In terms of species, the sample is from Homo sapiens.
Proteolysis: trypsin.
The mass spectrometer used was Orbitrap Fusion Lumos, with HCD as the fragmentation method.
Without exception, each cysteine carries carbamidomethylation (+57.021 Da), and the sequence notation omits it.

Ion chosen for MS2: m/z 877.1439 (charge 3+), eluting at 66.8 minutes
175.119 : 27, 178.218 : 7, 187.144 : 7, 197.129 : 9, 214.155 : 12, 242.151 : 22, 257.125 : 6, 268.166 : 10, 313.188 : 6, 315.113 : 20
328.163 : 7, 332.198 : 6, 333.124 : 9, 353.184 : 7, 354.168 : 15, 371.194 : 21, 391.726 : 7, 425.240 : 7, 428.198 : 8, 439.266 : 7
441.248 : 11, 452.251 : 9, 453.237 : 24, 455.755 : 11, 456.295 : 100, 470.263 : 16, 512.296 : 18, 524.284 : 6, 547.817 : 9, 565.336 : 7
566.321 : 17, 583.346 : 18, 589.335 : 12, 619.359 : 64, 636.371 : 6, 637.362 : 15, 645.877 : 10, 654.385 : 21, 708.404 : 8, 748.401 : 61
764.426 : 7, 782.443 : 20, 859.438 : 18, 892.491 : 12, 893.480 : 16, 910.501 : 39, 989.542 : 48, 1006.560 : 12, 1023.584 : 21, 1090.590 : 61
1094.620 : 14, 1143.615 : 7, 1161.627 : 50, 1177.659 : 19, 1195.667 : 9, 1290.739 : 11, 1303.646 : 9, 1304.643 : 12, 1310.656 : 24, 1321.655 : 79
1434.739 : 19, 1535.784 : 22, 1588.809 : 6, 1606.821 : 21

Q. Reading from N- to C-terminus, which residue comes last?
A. Arginine [R].

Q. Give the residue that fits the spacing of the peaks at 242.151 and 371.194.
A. The distance between the peaks is 129.043, which fits the residue mass of glutamate (E), 129.043.

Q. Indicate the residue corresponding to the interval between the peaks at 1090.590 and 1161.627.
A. The spacing comes out at 71.037. That corresponds to alanine (A), residue mass 71.037.

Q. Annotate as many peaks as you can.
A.
175.119  y1
214.155  a2
242.151  b2
257.125  internal-QQ
313.188  internal-LAQ
315.113  internal-CAT-18
328.163  internal-AQQ
333.124  internal-CAT
353.184  b3-18
354.168  b3-17
371.194  b3
439.266  y4-17
441.248  internal-LAQQ
452.251  b4-18
453.237  b4-17
456.295  y4
470.263  b4
565.336  b5-18
566.321  b5-17
583.346  b5
619.359  y5
636.371  b6-18
637.362  b6-17
654.385  b6
748.401  y6
764.426  b7-18
782.443  b7
859.438  y7-17
892.491  b8-18
893.480  b8-17
910.501  b8
989.542  y8
1006.560  b9-17
1023.584  b9
1090.590  y9
1094.620  b10
1143.615  y10-18
1161.627  y10
1177.659  b11-18
1195.667  b11
1290.739  b12-18
1303.646  y11-18
1304.643  y11-17
1321.655  y11
1434.739  y12
1535.784  y13
1588.809  y14-18
1606.821  y14

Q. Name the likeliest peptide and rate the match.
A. QLEVLAQQIATLCATLQEYPAIR 99%

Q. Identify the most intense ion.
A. Identity of m/z 456.295: y4 - the last 4 residues (PAIR), charge 1+.

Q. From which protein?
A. Syntaxin-binding protein 2 (STXBP2, Q15833), residues 168 to 190.

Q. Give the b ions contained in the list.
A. b2, b3, b4, b5, b6, b7, b8, b9, b10 and b11.

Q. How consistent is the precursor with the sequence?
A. Theory gives m/z 877.1388; the error is then +5.8 ppm.